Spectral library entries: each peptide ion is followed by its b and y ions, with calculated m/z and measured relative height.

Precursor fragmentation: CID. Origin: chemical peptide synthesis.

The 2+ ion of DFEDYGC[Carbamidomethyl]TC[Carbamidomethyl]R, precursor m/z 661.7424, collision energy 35
263.10 15 b2
327.13 1 y5++
335.15 9 y2
392.15 17 b3
408.66 3 y6++
436.20 24 y3
466.17 1 y7++
507.17 27 b4
530.69 21 y8++
596.23 20 y4
604.23 2 y9++
653.25 100 y5
670.24 15 b5
727.26 14 b6
816.31 44 y6
887.29 16 b7
931.34 57 y7
988.34 7 b8
1060.38 30 y8
1148.37 4 b9
1207.45 1 y9

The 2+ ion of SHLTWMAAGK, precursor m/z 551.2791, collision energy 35
204.13 4 y2
225.10 60 b2
239.13 1 y5++
275.17 5 y3
313.16 1 b5++
332.17 1 y6++
338.18 36 b3
346.21 6 y4
382.69 1 y7++
414.20 1 b7++
439.23 8 b4
439.23 8 y8++
449.72 1 b8++
477.25 9 y5
478.23 2 b9++
507.76 21 y9++
625.31 2 b5
663.33 20 y6
756.35 4 b6
764.38 78 y7
827.39 5 b7
877.46 100 y8
898.42 7 b8
955.45 4 b9
1014.52 1 y9

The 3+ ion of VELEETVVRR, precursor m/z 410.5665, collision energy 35
166.11 1 y2++
175.12 2 y1
229.12 16 b2
265.18 1 y4++
315.71 2 y5++
331.22 2 y2
342.20 2 b3
380.23 2 y6++
430.29 1 y3
444.75 8 y7++
471.24 1 b4
501.29 100 y8++
528.29 1 b9++
529.36 1 y4
565.81 22 y9++
600.29 1 b5
759.45 1 y6
800.40 1 b7

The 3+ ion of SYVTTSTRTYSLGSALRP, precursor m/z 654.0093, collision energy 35
193.13 1 y3++
251.10 3 b2
272.17 1 y5++
272.17 1 y2
350.17 2 b3
357.22 2 y7++
385.26 6 y3
400.73 1 y8++
448.73 1 b8++
451.22 1 b4
456.29 4 y4
482.27 3 y9++
499.25 2 b9++
543.32 5 y5
552.27 3 b5
600.35 14 y6
624.30 8 b11++
639.30 8 b6
661.36 3 y12++
680.84 6 b12++
704.88 3 y13++
709.35 7 b13++
713.43 2 y7
740.35 1 b7
752.87 3 b14++
755.40 2 y14++
788.39 4 b15++
800.46 4 y8
805.93 8 y15++
844.93 6 b16++
855.46 10 y16++
896.45 1 b8
922.98 100 b17++
936.99 1 y17++
963.53 1 y9
997.49 1 b9
1064.57 1 y10
1160.56 2 b10
1247.59 1 b11
1575.76 1 b15

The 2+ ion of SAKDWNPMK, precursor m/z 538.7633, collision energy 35
159.08 1 b2
245.13 2 y4++
278.15 3 y2
287.17 4 b3
338.17 1 y5++
351.66 2 b6++
375.21 28 y3
400.19 7 b7++
402.20 25 b4
459.73 100 y7++
465.71 2 b8++
489.25 12 y4
495.25 13 y8++
588.28 5 b5
675.33 39 y5
702.32 20 b6
790.36 63 y6
799.37 3 b7
918.45 14 y7
930.41 19 b8
989.49 1 y8

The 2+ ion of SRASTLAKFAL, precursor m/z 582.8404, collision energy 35
203.14 2 y2
244.14 2 b2
252.13 1 b5++
275.17 1 y5++
315.18 1 b3
344.19 1 b7++
350.21 6 y3
382.24 1 y7++
402.21 2 b4
408.24 5 b8++
425.76 1 y8++
461.27 2 y9++
478.30 10 y4
481.77 100 b9++
503.26 34 b5
517.29 94 b10++
539.32 1 y10++
549.34 5 y5
616.34 22 b6
662.42 1 y6
687.38 59 b7
763.47 1 y7
815.47 61 b8
850.50 1 y8
921.54 2 y9
962.54 3 b9
1033.58 1 b10

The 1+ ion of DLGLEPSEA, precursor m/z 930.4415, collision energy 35
286.14 1 b3
306.13 1 y3
399.22 2 b4
403.18 76 y4
528.27 17 b5
532.22 10 y5
625.32 4 b6
645.31 2 y6
702.33 10 y7
712.35 11 b7
815.41 9 y8
841.39 100 b8

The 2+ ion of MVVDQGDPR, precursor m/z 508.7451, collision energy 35
175.12 4 y1
231.12 16 b2
272.17 100 y2
286.64 1 y5++
330.18 5 b3
344.16 1 y6++
387.20 1 y3
393.69 5 y7++
443.22 1 y8++
444.22 8 y4
445.21 6 b4
572.28 7 y5
573.27 8 b5
630.29 2 b6
687.31 18 y6
745.32 98 b7
786.37 43 y7
842.37 1 b8
885.44 2 y8

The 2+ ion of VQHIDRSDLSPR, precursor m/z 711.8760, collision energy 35
228.13 1 b2
272.17 3 y2
337.68 1 y6++
359.20 5 y3
365.19 5 b3
375.21 1 b6++
415.73 7 y7++
472.29 81 y4
473.24 16 y8++
476.24 1 b8++
478.28 2 b4
529.78 1 y9++
576.29 1 b10++
587.31 2 y5
593.30 19 b5
598.31 6 y10++
624.82 1 b11++
662.34 1 y11++
674.35 5 y6
749.41 3 b6
830.45 21 y7
836.44 1 b7
945.47 1 y8
951.46 100 b8
1058.56 1 y9
1064.55 3 b9
1151.58 6 b10
1195.62 1 y10
1248.63 1 b11